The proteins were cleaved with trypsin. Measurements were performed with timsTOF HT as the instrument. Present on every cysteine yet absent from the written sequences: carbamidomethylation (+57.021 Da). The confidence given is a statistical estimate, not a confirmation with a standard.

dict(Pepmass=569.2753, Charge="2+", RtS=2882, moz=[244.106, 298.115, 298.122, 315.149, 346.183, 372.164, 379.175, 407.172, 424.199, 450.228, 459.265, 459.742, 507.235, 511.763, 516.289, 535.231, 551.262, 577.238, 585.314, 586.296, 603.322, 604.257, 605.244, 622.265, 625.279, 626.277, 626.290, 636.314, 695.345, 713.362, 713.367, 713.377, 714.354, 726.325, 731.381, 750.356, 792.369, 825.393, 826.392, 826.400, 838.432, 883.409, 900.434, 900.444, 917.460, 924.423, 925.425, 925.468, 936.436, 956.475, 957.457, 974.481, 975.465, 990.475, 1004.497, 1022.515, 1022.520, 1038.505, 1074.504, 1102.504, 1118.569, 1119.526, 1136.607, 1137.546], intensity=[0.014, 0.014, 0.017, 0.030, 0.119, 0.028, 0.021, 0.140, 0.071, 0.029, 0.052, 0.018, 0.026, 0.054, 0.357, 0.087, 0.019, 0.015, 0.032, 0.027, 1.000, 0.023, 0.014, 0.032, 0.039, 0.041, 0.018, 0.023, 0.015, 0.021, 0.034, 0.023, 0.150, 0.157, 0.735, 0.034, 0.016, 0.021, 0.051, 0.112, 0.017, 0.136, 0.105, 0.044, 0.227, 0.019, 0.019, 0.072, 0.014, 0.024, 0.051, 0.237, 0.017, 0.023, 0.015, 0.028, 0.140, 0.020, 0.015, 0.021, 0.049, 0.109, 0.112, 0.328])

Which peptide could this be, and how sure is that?
- YGWQSGLGNR (0.99)

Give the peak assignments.
346.183 is y3; 372.164 is int GWQ; 379.175 is a3; 407.172 is b3; 450.228 is y8-H2O++; 459.265 is y4; 507.235 is a4; 516.289 is y5; 535.231 is b4; 585.314 is y6-H2O; 586.296 is y6-NH3; 603.322 is y6; 604.257 is b5-H2O; 622.265 is b5; 713.367 is y7-H2O; 714.354 is y7-NH3; 731.381 is y7; 792.369 is b7; 900.434 is y8-NH3; 917.460 is y8; 956.475 is y9-H2O; 957.457 is y9-NH3; 974.481 is y9; 1137.546 is parent

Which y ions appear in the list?
y3, y4, y5, y6, y7, y8 and y9.

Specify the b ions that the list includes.
b3, b4, b5 and b7.

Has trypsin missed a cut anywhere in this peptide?
The peptide contains none.